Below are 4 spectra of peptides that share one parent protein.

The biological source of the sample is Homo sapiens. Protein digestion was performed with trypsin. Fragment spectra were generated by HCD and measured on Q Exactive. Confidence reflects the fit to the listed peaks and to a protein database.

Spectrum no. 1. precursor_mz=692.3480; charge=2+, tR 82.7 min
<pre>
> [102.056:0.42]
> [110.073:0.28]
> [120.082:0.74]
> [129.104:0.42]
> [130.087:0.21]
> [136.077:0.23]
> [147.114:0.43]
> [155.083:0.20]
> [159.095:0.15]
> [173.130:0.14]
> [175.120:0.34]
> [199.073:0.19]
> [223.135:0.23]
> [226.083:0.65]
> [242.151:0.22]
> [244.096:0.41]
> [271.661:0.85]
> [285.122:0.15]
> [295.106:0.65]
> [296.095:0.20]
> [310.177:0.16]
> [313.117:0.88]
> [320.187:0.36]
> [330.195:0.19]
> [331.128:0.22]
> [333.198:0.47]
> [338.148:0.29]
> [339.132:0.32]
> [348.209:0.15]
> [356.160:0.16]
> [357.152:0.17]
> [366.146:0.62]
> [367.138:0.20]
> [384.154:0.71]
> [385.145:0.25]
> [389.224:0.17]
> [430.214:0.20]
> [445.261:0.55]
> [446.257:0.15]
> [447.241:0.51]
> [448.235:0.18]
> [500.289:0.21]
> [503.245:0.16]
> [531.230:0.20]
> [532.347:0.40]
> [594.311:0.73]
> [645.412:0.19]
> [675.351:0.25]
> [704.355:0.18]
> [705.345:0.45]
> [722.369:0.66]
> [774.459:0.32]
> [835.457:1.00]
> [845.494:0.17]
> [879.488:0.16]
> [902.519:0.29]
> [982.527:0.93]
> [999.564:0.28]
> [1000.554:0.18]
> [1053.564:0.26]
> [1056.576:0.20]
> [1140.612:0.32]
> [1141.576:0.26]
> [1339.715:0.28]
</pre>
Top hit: ENSAFLQFNWK
Posterior probability: 0.99
Could also be: none close
Annotated peaks: a_1 102.056, immonium F 120.082, y_1-H2O 129.104, y_1-NH3 130.087, y_1 147.114, immonium W 159.095, b_2-H2O 226.083, internal LQ 242.151, b_2 244.096, b_3-H2O 313.117, b_3 331.128, y_2 333.198, b_4-H2O 384.154, b_4-NH3 385.145, internal FLQ 389.224, y_3-NH3 430.214, y_3 447.241, b_5-H2O 531.230, y_4 594.311, y_5-NH3 705.345, y_5 722.369, y_6 835.457, y_7 982.527, y_8 1053.564

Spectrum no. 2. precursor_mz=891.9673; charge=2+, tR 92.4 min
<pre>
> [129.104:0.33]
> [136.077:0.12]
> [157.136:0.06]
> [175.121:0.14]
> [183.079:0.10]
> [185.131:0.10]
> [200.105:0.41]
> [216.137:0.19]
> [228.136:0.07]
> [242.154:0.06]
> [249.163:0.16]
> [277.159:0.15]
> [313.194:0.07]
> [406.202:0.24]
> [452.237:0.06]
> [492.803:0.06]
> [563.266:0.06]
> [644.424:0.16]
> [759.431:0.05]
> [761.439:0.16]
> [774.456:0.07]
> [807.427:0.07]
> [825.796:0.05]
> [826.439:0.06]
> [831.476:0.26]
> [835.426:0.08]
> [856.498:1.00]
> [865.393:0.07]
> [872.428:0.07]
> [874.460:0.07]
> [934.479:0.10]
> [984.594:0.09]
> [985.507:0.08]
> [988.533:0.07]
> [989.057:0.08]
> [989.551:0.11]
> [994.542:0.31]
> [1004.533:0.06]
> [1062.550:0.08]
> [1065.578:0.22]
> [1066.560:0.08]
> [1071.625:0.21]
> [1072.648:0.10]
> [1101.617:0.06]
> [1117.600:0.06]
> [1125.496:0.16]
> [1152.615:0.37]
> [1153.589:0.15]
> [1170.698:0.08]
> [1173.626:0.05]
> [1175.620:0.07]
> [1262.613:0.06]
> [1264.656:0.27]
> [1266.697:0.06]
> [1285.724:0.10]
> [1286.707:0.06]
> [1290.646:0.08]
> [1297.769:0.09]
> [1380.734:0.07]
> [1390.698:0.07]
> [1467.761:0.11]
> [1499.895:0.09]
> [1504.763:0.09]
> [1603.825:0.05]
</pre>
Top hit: ALMSDLSAYGSSIQALR
Posterior probability: 0.99
Could also be: none close
Annotated peaks: immonium Y 136.077, a_2 157.136, y_1 175.121, b_2 185.131, y_7 774.456, y_8 831.476, y_9 994.542, y_10 1065.578, y_11 1152.615, y_13 1380.734, y_14 1467.761

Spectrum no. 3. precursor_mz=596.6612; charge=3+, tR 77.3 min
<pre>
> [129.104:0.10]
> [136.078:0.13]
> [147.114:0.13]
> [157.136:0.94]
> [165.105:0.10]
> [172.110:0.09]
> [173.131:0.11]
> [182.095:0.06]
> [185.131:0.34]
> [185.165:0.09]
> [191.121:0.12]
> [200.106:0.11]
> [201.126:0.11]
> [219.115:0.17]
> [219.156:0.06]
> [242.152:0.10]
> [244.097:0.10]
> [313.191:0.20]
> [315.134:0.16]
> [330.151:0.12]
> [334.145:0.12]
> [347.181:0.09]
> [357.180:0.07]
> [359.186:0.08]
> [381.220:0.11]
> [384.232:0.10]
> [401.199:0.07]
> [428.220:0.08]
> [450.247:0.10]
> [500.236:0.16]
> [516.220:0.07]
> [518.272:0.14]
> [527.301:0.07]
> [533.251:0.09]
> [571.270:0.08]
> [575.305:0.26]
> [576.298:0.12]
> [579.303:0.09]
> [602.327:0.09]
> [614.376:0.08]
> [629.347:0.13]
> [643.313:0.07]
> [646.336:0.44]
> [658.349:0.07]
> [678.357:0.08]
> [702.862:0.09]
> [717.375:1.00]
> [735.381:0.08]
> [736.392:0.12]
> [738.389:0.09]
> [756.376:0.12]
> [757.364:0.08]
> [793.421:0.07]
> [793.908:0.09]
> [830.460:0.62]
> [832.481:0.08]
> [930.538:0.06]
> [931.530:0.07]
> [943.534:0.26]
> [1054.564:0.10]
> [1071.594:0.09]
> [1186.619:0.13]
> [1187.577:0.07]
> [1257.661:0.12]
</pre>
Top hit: ALQAFADQLIAAGHYAK
Posterior probability: 0.99
Could also be: none close
Annotated peaks: y_1-H2O 129.104, immonium Y 136.078, y_1 147.114, a_2 157.136, internal QA-CO 172.110, b_2 185.131, internal AF-CO 191.121, internal QA 200.106, y_2-NH3 201.126, internal AF 219.115, internal LQ 242.152, internal DQ 244.097, b_3 313.191, internal ADQ 315.134, internal FAD 334.145, internal DQL 357.180, y_7++ 359.186, y_3 381.220, b_4 384.232, internal ADQL 428.220, y_4 518.272, y_5 575.305, b_6 602.327, y_12++ 629.347, y_6 646.336, y_13++ 702.862, y_7 717.375, y_14++ 738.389, y_15-H2O++ 793.421, y_15-NH3++ 793.908, y_8 830.460, y_9 943.534, b_10-NH3 1054.564, b_10 1071.594, y_11 1186.619, y_12 1257.661

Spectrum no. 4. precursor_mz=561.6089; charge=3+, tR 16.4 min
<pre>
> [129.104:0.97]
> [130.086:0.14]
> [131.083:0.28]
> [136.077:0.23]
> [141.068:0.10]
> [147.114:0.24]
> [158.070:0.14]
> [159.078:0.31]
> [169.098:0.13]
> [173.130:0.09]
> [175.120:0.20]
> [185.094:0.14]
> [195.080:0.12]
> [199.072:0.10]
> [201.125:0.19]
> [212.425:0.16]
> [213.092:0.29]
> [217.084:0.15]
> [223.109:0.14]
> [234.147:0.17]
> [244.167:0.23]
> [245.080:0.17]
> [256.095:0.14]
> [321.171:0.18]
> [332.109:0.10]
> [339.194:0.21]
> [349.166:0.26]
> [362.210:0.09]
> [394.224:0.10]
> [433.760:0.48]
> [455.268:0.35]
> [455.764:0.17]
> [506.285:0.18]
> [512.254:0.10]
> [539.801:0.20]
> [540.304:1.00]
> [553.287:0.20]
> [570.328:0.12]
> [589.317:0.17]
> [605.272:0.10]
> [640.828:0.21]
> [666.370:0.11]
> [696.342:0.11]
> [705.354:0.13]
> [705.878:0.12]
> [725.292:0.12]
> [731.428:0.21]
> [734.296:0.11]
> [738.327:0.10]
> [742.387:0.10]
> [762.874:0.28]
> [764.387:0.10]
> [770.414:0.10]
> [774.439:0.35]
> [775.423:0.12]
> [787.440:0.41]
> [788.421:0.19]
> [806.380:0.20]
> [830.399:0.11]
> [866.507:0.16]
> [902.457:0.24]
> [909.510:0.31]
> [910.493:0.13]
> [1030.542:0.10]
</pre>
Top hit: ASDESYKDPTNIQSK
Posterior probability: 0.99
Could also be: none close
Annotated peaks: y_1-H2O 129.104, y_1-NH3 130.086, a_2 131.083, immonium Y 136.077, b_2-H2O 141.068, y_1 147.114, b_2 159.078, y_2 234.147, b_3-H2O 256.095, internal SDE 332.109, y_3 362.210, y_7++ 394.224, y_11++ 640.828, y_12-H2O++ 696.342, y_12++ 705.354, y_13++ 762.874, y_7-NH3 770.414, y_7 787.440, y_14++ 806.380, y_8 902.457, y_9 1030.542

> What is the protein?
Spectrin alpha chain, non-erythrocytic 1 (SPTAN1, Q13813).